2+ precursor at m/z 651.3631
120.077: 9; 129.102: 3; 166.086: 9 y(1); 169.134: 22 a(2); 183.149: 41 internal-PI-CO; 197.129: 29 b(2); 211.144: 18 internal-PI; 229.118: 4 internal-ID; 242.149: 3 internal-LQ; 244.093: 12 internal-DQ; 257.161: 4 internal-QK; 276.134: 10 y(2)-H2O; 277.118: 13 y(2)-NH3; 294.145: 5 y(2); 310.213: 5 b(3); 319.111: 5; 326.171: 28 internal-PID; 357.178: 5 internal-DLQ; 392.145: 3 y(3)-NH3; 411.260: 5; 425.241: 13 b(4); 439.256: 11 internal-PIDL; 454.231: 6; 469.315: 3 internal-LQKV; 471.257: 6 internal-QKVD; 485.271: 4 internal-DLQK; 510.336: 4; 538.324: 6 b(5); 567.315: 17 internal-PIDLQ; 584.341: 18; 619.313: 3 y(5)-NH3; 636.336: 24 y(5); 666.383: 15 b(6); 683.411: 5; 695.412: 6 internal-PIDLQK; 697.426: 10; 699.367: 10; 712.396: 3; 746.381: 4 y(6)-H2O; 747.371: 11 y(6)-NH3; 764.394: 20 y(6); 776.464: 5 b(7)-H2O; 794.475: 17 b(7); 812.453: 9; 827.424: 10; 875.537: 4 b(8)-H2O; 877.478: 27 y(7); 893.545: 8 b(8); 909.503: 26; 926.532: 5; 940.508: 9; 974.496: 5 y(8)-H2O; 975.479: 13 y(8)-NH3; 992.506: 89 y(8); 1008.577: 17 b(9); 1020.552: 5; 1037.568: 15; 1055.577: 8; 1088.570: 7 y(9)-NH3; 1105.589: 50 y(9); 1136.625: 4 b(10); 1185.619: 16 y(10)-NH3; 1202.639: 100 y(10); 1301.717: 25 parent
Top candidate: VPIDLQKVDQF, probability 99%
Modifications: none
Calculated monoisotopic mass: 1300.7027 Da
Mass error: +6.9 ppm
Source protein: DNA primase small subunit (PRIM1, P49642)
Position in protein: 332-342
Order taken from the database: none

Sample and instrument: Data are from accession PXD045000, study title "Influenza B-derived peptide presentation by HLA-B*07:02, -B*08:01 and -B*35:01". The sample derives from Homo sapiens. Conditions of this sample: strain: C1R.B*35:01; material: B-lymphoblastoid cells; genotype: transfected with HLA-B*35:01; treatment: uninfected; extract: HLA class I peptides immunopurified with W6/32 antibody; fraction: pool 4. These are peptides measured without any protease digest. Note that the instrument was Q Exactive.